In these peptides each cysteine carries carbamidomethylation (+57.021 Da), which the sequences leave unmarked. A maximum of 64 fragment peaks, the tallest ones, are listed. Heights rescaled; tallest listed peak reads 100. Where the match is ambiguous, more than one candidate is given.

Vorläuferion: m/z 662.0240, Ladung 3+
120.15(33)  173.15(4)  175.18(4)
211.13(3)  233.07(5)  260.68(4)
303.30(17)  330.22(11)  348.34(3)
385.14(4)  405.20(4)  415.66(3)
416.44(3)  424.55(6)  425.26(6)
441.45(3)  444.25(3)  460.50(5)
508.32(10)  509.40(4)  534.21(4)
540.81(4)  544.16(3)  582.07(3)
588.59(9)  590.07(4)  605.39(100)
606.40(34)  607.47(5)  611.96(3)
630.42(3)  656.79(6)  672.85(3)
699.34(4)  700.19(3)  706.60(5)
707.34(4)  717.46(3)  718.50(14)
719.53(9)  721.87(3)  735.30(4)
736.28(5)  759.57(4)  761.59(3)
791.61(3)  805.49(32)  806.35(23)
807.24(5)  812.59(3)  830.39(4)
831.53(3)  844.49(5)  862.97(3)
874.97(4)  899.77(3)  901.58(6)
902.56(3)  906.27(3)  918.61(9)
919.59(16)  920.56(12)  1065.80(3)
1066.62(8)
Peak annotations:
y1 +R 175.18
y4 +GLY 508.32
y5 +P 605.39
y5++ 303.30
y6 +I 718.50
y7 +S 805.49
y8 +L 918.61
y9 +F 1065.80
b3 +QYI 405.20
b7 735.30
b10 +LAF 1066.62
b4-H2O 444.25
b6-H2O 630.42
b9 or y17-H2O++ 919.59
immonium F 120.15
y4 iso1 509.40
y5 iso1 606.40
Top hit: QYIGADSLAFLSIPGLYR, probability 0.99
Modified residues: none
Formula: C93H142N22O26
Bonds covered: 9 of 17
Source protein: Amidophosphoribosyltransferase (purF, A0A1S1P706)
Position in protein: 429-446
Order not shown by the fragments: Q1-I3, G4-S7, L8-A9, G15-Y17

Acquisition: Biological source: Methylorubrum extorquens PA1. Enzyme used for proteolysis: trypsin. The peptide ions were fragmented by HCD; the mass spectrometer was Orbitrap Fusion. MS2 resolution: low (0.5 m/z tolerance).